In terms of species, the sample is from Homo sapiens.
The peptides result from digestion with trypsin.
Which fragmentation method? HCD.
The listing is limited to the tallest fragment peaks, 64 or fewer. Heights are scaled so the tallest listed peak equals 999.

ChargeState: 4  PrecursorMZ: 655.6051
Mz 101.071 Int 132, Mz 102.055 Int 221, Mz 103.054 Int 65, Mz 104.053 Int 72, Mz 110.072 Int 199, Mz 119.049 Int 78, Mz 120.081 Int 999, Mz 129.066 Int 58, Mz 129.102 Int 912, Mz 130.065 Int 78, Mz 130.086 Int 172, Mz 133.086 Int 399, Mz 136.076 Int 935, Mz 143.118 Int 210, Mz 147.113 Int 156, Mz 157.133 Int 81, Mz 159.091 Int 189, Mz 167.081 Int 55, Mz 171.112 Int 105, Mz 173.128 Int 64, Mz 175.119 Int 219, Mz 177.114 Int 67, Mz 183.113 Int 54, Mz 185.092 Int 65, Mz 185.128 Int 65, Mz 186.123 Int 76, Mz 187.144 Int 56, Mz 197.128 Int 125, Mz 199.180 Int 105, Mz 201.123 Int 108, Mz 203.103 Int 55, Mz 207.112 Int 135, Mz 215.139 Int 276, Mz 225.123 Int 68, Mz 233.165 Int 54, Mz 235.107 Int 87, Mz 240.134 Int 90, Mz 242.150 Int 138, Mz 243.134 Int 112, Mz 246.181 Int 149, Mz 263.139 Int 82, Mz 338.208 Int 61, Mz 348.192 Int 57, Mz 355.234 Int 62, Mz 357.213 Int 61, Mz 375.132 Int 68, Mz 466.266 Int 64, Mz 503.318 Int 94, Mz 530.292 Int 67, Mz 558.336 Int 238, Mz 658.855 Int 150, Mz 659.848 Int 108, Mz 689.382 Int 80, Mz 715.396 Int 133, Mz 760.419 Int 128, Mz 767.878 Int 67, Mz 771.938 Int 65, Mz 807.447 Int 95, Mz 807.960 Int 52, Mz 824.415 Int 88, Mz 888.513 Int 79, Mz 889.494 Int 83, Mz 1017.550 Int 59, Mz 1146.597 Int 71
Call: ELLQMDLYALLGIEEKAADKEVK
Confidence in the match: 0.99
Modified residues: none | Elemental formula: C117H195N27O38S | Matched intensity: 47% | Protein match: DnaJ homolog subfamily C member 17 (DNAJC17, Q9NVM6) | Location: 6-28 | Protein's organism: Homo sapiens | Measured neutral mass: 2618.391 Da | Residues whose order the peaks leave open: E1-L2, L3-A9, G12-I13, A18-D19, K20-E21
Explained peaks: 147.113 is y1, 246.181 is y2, 503.318 is y4, 689.382 is y6, 760.419 is y7, 888.513 is y8, 1017.550 is y9, 1146.597 is y10, 658.855 is y12^2, 715.396 is y13^2, 771.938 is y14^2, 243.134 is b2, 129.102 is y1-H2O, 130.086 is y1-NH3, 357.213 is y3-H2O, 225.123 is b2-H2O, 338.208 is b3-H2O, 466.266 is b4-H2O, 102.055 is a1, 215.139 is a2, 348.192 is int LYA, 355.234 is int LLQ, 375.132 is int QMD, 101.071 is immonium Q, 104.053 is immonium M, 136.076 is immonium Y